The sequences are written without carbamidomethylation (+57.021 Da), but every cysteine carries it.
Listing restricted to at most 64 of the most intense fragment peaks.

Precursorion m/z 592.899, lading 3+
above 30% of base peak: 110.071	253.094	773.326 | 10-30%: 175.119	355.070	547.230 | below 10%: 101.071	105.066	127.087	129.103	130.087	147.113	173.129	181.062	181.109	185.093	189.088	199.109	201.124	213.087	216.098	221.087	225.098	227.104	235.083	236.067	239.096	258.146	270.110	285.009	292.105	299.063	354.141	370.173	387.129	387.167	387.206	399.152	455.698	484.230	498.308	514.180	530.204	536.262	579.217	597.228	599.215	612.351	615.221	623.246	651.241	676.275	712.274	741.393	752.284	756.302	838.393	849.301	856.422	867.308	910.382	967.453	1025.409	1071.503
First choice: HDTPDGEDHPECPDR, 0.99
Modified residues: only the fixed ones | Calculated mass: 1775.6805 Da | Share of listed intensity explained: 68% | Cleavages seen: 10 of 14 | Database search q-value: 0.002 | Measured neutral mass: 1775.675 Da
Matched peaks: H immonium (110.071); y1 (175.119); int(PD-CO) (185.093); int(TP) (199.109); int(PD) (213.087); a2 (225.098); int(PE) (227.104); b2-H2O (235.083); b2 (253.094); int(PDG) (270.110); b3 (354.141); y3-NH3 (370.173); y6²⁺ (387.167); y3 (387.206); int(PDGE) (399.152); y7²⁺ (455.698); int(PDGED) (514.180); y4-NH3 (530.204); y4 (547.230); y10-H2O²⁺ (597.228); int(PECPD) (599.215); b6 (623.246); int(PDGEDH) (651.241); y5 (676.275); y12²⁺ (712.274); b7 (752.284); y6-NH3 (756.302); y6 (773.326); b8-H2O (849.301); b8 (867.308); y7 (910.382); y8 (1025.409)

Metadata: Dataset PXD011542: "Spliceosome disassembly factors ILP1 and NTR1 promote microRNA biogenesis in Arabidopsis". Biological source: Arabidopsis thaliana. Conditions of this sample: material: flowers; genotype: 35S-GFP transgenic; treatment: pull-down with GFP bait (control); extract: GFP-Trap immunoprecipitate. The enzyme used for digestion was trypsin. Data were collected with HCD fragmentation on LTQ Orbitrap Elite.